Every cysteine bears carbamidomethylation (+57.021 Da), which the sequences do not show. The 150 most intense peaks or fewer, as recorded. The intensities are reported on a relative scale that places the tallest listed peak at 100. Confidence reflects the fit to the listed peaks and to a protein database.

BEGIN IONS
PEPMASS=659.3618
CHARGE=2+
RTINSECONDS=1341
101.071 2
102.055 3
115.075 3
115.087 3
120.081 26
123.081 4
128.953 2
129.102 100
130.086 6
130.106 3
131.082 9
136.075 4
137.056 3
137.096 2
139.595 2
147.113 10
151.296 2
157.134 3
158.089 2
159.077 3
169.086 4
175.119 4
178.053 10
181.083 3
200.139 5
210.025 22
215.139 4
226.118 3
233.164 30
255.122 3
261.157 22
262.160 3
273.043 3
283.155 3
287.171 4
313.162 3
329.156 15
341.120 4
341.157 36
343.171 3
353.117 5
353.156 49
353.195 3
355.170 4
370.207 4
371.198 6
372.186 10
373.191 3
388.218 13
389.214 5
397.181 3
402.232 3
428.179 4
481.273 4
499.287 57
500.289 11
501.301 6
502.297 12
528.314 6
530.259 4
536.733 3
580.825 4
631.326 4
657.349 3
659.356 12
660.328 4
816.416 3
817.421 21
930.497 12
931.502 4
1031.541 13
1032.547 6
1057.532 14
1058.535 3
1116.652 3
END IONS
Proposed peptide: SAKTLWEIQNK, probability 99%
Molecular formula: C59H96N16O18; Mass error: +0.1 ppm; Bonds covered: 8 of 10; Taxon: Homo sapiens
Ion assignments: 101.071 -> Imm-Q | 102.055 -> Imm-E | 129.102 -> y1-H2O | 130.086 -> y1-NH3 | 130.106 -> y1-H2O M+1 | 131.082 -> a2 | 147.113 -> y1 | 159.077 -> b2 | 261.157 -> y2 | 262.160 -> y2 M+1 | 287.171 -> b3 | 370.207 -> b4-H2O | 371.198 -> b4-NH3 | 372.186 -> y3-NH3 | 373.191 -> y3-NH3 M+1 | 388.218 -> b4 | 389.214 -> y3 | 501.301 -> b5 | 502.297 -> y4 | 530.259 -> int. TLWE | 659.356 -> precursor 2+ | 816.416 -> b7 | 817.421 -> y6 | 930.497 -> y7 | 931.502 -> y7 M+1 | 1031.541 -> y8 | 1032.547 -> y8 M+1

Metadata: The sample comes from Homo sapiens. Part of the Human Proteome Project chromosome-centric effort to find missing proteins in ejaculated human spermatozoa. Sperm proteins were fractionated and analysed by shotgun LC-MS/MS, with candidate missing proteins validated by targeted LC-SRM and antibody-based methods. Sample conditions: material: ejaculated spermatozoa. Digest: trypsin. The method of fragmentation was HCD.